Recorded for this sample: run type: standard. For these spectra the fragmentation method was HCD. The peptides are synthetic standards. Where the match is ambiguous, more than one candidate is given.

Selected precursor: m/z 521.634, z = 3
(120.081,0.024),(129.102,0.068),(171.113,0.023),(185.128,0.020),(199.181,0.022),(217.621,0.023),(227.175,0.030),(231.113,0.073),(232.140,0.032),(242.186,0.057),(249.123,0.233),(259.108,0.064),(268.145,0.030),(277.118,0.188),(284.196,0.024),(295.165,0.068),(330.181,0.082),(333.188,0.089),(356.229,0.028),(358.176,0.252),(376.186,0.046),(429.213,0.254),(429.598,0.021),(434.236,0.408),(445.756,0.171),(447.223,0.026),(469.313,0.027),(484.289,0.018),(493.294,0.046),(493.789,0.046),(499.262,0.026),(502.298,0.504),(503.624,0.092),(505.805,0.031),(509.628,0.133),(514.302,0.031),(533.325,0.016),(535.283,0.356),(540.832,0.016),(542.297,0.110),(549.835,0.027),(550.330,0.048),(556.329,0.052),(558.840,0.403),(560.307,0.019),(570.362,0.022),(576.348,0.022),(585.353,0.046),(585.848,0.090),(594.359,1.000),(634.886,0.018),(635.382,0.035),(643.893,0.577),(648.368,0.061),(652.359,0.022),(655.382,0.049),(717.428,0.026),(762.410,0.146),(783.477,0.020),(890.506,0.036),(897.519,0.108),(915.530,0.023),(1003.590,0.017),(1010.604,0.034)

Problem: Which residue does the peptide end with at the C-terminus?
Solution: Arginine (R).

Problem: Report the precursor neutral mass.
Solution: 1561.880 Da, which is the difference m/z − 1.00728 multiplied by 3.

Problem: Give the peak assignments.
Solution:
m/z 120.08: F immonium
m/z 171.11: int(VA)
m/z 185.13: int(AI)
m/z 199.18: int(IL-CO)
m/z 217.62: y4++
m/z 227.18: int(IL)
m/z 232.14: y2
m/z 242.19: int(LK)
m/z 249.12: a2
m/z 259.11: b2-H2O
m/z 268.15: y5++
m/z 277.12: b2
m/z 284.20: int(VAI)
m/z 333.19: y3
m/z 356.23: int(LKN)
m/z 358.18: b3-H2O
m/z 376.19: b3
m/z 429.21: b4-H2O
m/z 429.60: y12+++
m/z 434.24: y4
m/z 445.76: y8++
m/z 447.22: b4
m/z 469.31: int(ILKN)
m/z 493.29: y9-H2O++
m/z 493.79: y9-NH3++
m/z 502.30: y9++
m/z 505.81: b9-H2O++
m/z 535.28: y5
m/z 542.30: b5-H2O
m/z 549.84: y10-H2O++
m/z 550.33: y10-NH3++
m/z 556.33: b10-H2O++
m/z 558.84: y10++
m/z 560.31: b5
m/z 585.35: y11-H2O++
m/z 585.85: y11-NH3++
m/z 594.36: y11++
m/z 634.89: y12-H2O++
m/z 635.38: y12-NH3++
m/z 643.89: y12++
m/z 648.37: y6
m/z 655.38: b6-H2O
m/z 717.43: y13++
m/z 762.41: y7
m/z 783.48: b7-H2O
m/z 890.51: y8
m/z 897.52: b8-H2O
m/z 915.53: b8
m/z 1003.59: y9
m/z 1010.60: b9-H2O

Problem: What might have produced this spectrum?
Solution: EFVAILKNLTTTGR (99%)